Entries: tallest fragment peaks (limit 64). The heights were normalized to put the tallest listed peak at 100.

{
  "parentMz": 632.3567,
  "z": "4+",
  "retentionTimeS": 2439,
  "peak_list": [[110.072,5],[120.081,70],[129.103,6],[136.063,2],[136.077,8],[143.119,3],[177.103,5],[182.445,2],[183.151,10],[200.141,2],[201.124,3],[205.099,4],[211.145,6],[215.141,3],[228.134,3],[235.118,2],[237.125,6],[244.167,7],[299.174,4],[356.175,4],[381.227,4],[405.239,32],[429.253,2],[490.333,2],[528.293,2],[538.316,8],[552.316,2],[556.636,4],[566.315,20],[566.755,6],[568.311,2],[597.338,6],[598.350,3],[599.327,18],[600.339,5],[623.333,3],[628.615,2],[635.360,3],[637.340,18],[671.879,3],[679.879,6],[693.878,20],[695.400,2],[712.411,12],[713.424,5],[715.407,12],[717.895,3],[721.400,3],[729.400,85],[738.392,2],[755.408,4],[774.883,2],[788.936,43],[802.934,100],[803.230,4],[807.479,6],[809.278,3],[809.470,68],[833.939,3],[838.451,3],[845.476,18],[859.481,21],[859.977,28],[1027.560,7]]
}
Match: LRELQDRTGGFLAFIPLAFHPK - 99%
PTMs: none
Theoretical neutral mass: 2525.3907 Da
Matched intensity: 70%
Backbone bonds with an ion: 11 of 21
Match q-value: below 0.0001
Protein match: Aminodeoxyfutalosine synthase (mqnE, A0A1M6J679)
Protein positions: 238-259
Neutral mass: 2525.398 Da
Residues the ladder does not order: L1-D6, R7-F11, P21-K22
Fragment matches:
  802.934 b14++
  729.400 b13++
  120.081 imm. F
  809.470 y7
  405.239 y7++
  859.977 b15++ iso1
  859.481 b15++
  693.878 b12++
  637.340 b11++
  599.327 y5
  712.411 y6
  183.151 int. IP-CO
  244.167 y2
  211.145 int. IP
  129.103 y1-H2O
  110.072 imm. H
  177.103 int. GF-CO
  755.408 b6
  381.227 y3
  205.099 int. GF
  356.175 int. AFH
  429.253 int. AFIP
  235.118 int. HP
  528.293 y4

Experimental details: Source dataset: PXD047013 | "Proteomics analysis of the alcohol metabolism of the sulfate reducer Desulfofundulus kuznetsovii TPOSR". Sample from Desulfofundulus sp. TPOSR. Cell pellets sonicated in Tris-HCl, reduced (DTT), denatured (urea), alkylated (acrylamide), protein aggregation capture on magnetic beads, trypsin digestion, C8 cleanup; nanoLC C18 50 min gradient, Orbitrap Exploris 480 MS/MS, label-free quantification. Conditions of this sample: strain: TPOSR (DSM 110707); genome: GCF_011393055.1; material: cells; treatment: lactate (20 mM) as electron donor; time: mid-exponential phase. The proteins underwent trypsin digestion. The mass spectrometer used was Orbitrap Exploris 480, with HCD as the fragmentation method.